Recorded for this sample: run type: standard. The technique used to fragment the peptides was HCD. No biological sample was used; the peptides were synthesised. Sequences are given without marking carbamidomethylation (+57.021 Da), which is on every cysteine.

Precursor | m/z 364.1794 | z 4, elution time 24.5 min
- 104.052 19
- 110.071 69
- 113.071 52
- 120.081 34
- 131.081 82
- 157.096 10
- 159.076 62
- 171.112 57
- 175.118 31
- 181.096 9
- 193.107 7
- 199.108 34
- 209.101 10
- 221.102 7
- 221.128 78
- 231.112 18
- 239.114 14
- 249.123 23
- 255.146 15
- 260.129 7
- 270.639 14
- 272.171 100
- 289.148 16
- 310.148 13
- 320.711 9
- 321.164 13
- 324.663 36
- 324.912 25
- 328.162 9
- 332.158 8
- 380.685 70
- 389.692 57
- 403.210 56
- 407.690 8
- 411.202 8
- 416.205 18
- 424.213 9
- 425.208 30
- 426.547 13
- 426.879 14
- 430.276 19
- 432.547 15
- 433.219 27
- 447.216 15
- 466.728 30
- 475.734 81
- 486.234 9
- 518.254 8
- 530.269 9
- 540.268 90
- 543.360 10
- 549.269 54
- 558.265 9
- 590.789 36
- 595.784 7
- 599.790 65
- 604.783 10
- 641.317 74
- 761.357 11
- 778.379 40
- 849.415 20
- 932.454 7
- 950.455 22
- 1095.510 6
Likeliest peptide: GTPTFTAHTHMPR
Probability: 0.99
PTMs: none; Elemental formula: C63H96N20O18S; Share of listed intensity explained: 85%; Stretches of unproven order: G1-T2
Peaks accounted for: 272.171 is y2 | 540.268 is y4 | 131.081 is a2 | 475.734 is y8++ | 221.128 is internal TF-CO | 641.317 is y5 | 380.685 is y6-H2O++ | 110.071 is immonium H | 599.790 is y10++ | 159.076 is b2 | 171.112 is internal TP-CO | 389.692 is y6++ | 403.210 is y3 | 549.269 is y9++ | 778.379 is y6 | 324.663 is y11++++ | 590.789 is y10-H2O++ | 120.081 is immonium F | 199.108 is internal TP | 175.118 is y1 | 466.728 is y8-H2O++ | 425.208 is y7++ | 324.912 is y11++++ 13C | 249.123 is internal TF | 950.455 is y8 | 849.415 is y7 | 104.052 is immonium M | 416.205 is y7-H2O++ | 231.112 is internal TF-H2O | 255.146 is y2-NH3 | 432.547 is y11+++ | 239.114 is internal HT | 270.639 is y4++ | 321.164 is y5++ | 310.148 is internal TAH | 761.357 is y6-NH3 | 209.101 is internal AH | 181.096 is internal TP-H2O | 486.234 is b5-H2O | 932.454 is y8-H2O | 221.102 is internal HT-H2O | 260.129 is y6+++